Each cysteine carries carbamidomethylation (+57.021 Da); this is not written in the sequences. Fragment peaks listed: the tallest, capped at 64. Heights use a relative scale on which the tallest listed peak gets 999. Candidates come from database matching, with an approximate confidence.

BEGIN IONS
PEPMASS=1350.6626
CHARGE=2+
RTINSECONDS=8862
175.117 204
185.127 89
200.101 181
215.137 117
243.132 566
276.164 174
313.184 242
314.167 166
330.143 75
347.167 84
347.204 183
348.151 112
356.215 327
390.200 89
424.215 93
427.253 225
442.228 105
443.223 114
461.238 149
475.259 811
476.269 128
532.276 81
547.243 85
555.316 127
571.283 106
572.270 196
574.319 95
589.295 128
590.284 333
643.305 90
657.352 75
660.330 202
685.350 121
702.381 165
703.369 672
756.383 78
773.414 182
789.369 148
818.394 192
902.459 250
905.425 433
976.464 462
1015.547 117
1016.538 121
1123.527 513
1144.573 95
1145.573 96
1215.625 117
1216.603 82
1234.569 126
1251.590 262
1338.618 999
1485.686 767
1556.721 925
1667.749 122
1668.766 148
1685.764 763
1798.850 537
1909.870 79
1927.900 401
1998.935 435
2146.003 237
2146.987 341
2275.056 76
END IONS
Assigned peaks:
* 175.12 = y1
* 276.16 = y2
* 347.20 = y3
* 475.26 = y4
* 590.28 = y5
* 703.37 = y6
* 818.39 = y7
* 905.43 = y8
* 976.46 = y9
* 1123.53 = y10
* 1251.59 = y11
* 1338.62 = y12
* 1485.69 = y13
* 1556.72 = y14
* 1685.76 = y15
* 1798.85 = y16
* 1927.90 = y17
* 1998.94 = y18
* 2146.00 = y19
* 243.13 = b2
* 356.22 = b3
* 427.25 = b4
* 555.32 = b5
* 702.38 = b6
* 773.41 = b7
* 902.46 = b8
* 1015.55 = b9
* 1144.57 = b10
* 1215.63 = b11
* 572.27 = y5-H2O
* 1234.57 = y11-NH3
* 1667.75 = y15-H2O
* 1909.87 = y17-H2O
* 685.35 = b6-NH3
* 756.38 = b7-NH3
* 215.14 = a2
* 185.13 = internal LA
* 200.10 = internal AQ
* 313.18 = internal LAQ
* 314.17 = internal ELA
* 330.14 = internal FAE-H2O
* 347.17 = internal AQF
* 348.15 = internal FAE
* 442.23 = internal ELAQ
* 461.24 = internal FAEL
* 1145.57 = b10 iso1
* 1668.77 = y15-H2O iso1
Sequence: LELAQFAELEAFSQFASDLDQATR
Reliability: confident
Other contenders: none
PTMs: none | Molecular formula: C120H182N30O41 | Mass error: +1.0 ppm | Matched intensity: 87% | Measured neutral mass: 2699.311 Da | Order not shown by the fragments: L1-E2

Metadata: Digestion: trypsin. Data acquired on Q Exactive.